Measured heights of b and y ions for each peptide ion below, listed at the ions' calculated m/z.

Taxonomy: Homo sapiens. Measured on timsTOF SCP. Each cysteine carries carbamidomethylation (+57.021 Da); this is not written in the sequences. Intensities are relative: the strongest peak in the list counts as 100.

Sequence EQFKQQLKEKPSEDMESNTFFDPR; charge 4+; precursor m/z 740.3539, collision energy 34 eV
258.108 20 "b2"; 272.172 100 "y2"; 341.171 13 "y5 2+"; 387.199 13 "y3"; 391.695 13 "y6 2+"; 405.177 24 "b3"; 534.267 28 "y4"; 580.309 2 "b9 2+"; 644.356 6 "b10 2+"; 661.330 26 "b5";
681.336 25 "y5"; 782.383 19 "y6"; 789.389 23 "b6"; 800.920 14 "b13 2+"; 858.434 11 "b14 2+"; 896.426 28 "y7"; 923.954 16 "b15 2+"; 983.458 9 "y8"; 988.475 17 "b16 2+"; 1031.991 6 "b17 2+";
1089.013 13 "b18 2+"; 1287.706 8 "b10"

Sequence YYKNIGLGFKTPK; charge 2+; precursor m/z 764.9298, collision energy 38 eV
327.134 64 "b2"; 473.308 80 "y4"; 569.272 100 "b4"; 677.398 47 "y6"; 682.356 13 "b5"; 847.504 49 "y8"; 852.461 80 "b7"; 960.588 67 "y9"

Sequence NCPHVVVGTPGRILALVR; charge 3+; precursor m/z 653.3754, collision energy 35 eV
275.081 63 "b2"; 286.200 36 "y5 2+"; 372.134 25 "b3"; 458.309 38 "y4"; 509.193 56 "b4"; 548.353 5 "y10 2+"; 571.393 41 "y5"; 576.864 35 "y11 2+"; 608.261 67 "b5"; 626.398 100 "y12 2+";
675.933 82 "y13 2+"; 684.477 21 "y6"; 725.467 76 "y14 2+"; 793.996 42 "y15 2+"; 806.398 36 "b7"; 842.523 50 "y16 2+"; 863.419 11 "b8"; 922.538 41 "y17 2+"; 964.467 5 "b9"

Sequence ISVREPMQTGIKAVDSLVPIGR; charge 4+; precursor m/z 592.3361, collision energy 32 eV
221.642 14 "y4 2+"; 228.650 19 "b4 2+"; 232.140 12 "y2"; 271.176 12 "y5 2+"; 345.224 23 "y3"; 407.218 14 "b7 2+"; 442.277 100 "y4"; 456.293 12 "b4"; 471.247 14 "b8 2+"; 521.771 14 "b9 2+";
541.346 12 "y5"; 550.282 16 "b10 2+"; 577.848 19 "y11 2+"; 585.336 35 "b5"; 606.824 10 "b11 2+"; 634.390 6 "y12 2+"; 654.430 9 "y6"; 662.901 9 "y13 2+"; 670.871 19 "b12 2+"; 682.388 7 "b6";
706.390 14 "b13 2+"; 713.425 13 "y14 2+"; 741.462 12 "y7"; 755.924 9 "b14 2+"; 777.454 9 "y15 2+"; 813.429 18 "b7"; 813.438 16 "b15 2+"; 842.974 8 "y16 2+"; 856.489 17 "y8"; 856.954 11 "b16 2+";
891.501 9 "y17 2+"; 913.496 8 "b17 2+"; 941.487 4 "b8"; 955.557 10 "y9"; 1026.594 8 "y10"; 1042.535 9 "b9"; 1099.556 11 "b10"; 1154.689 3 "y11"; 1212.641 11 "b11"; 1340.735 2 "b12"